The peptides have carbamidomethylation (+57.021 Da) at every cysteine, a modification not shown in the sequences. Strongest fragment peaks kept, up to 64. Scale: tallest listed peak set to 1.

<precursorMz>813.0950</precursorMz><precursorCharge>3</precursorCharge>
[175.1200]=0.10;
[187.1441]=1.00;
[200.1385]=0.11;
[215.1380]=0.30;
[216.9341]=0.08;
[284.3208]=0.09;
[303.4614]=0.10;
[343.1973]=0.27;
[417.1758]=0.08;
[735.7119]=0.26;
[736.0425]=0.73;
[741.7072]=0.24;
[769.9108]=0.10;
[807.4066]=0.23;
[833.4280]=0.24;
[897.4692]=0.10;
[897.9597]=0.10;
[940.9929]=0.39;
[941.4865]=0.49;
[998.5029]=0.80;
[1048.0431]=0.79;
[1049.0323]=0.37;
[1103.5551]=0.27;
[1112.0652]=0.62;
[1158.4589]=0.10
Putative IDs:
1. TIQVDSKQETVIGRYESSQIR [90%]
Mods: none
Mass error: +0.9 ppm
From protein: Glycosyltransferase (BATR1942_14760, A0ABM5M178)
Position in protein: 154-174
Protein's organism: Bacillus atrophaeus
Residues the ladder does not order: T1-I2, Q8-I20
Ion assignments:
[175.1200]=0.10 <y1>;
[187.1441]=1.00 <a2>;
[200.1385]=0.11 <?>;
[215.1380]=0.30 <b2>;
[216.9341]=0.08 <?>;
[284.3208]=0.09 <?>;
[303.4614]=0.10 <?>;
[343.1973]=0.27 <b3>;
[417.1758]=0.08 <?>;
[735.7119]=0.26 <?>;
[736.0425]=0.73 <?>;
[741.7072]=0.24 <?>;
[769.9108]=0.10 <b14-17^2+>;
[807.4066]=0.23 <precursor-17^3+>;
[833.4280]=0.24 <y14^2+>;
[897.4692]=0.10 <y15^2+>;
[897.9597]=0.10 <?>;
[940.9929]=0.39 <y16^2+>;
[941.4865]=0.49 <y16^2+ isotope>;
[998.5029]=0.80 <y17^2+>;
[1048.0431]=0.79 <y18^2+>;
[1049.0323]=0.37 <?>;
[1103.5551]=0.27 <y19-17^2+>;
[1112.0652]=0.62 <y19^2+>;
[1158.4589]=0.10 <?>

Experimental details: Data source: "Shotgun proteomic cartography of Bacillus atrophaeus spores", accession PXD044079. The sample originates from Bacillus atrophaeus ATCC 9372. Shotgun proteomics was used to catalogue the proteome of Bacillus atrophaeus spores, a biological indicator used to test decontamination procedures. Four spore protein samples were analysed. Recorded for this sample: strain: ATCC 9372; material: spores; extract: SDS-PAGE single band, trypsin digest. Digestion protease: trypsin. These spectra were measured on Q Exactive HF.